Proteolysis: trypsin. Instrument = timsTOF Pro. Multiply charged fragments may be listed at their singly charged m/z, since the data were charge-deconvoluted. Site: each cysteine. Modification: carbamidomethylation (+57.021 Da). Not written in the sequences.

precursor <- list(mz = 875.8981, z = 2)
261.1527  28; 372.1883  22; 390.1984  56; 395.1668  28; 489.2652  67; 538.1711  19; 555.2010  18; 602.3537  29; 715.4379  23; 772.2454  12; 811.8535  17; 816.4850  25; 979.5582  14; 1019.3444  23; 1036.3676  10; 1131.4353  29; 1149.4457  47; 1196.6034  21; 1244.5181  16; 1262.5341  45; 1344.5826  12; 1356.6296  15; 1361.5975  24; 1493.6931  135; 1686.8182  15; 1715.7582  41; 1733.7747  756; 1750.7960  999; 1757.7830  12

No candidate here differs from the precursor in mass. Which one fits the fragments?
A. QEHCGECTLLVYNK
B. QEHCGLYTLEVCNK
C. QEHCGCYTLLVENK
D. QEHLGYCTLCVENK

C (QEHCGCYTLLVENK). For the b and y ions, the match counts are 7 for A, 7 for B, 17 for C and 9 for D.

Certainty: 99%
Marked peaks: y2 +NK at 261.15, y3 +E at 390.20, y4 +V at 489.27, y5 +L at 602.35, y6 +L at 715.44, y7 +T at 816.49, y8 +Y at 979.56, y10 +GC at 1196.60, y11 +C at 1356.63, y12 +H at 1493.69, b3 +QEH at 395.17, b4 +C at 555.20, b6 +GC at 772.25, b8 +YT at 1036.37, b9 +L at 1149.45, b10 +L at 1262.53, b11 +V at 1361.60, y3-H2O at 372.19, b4-NH3 at 538.17, b8-NH3 at 1019.34, b9-H2O at 1131.44, b10-H2O at 1244.52, b11-NH3 at 1344.58, prec at 1750.80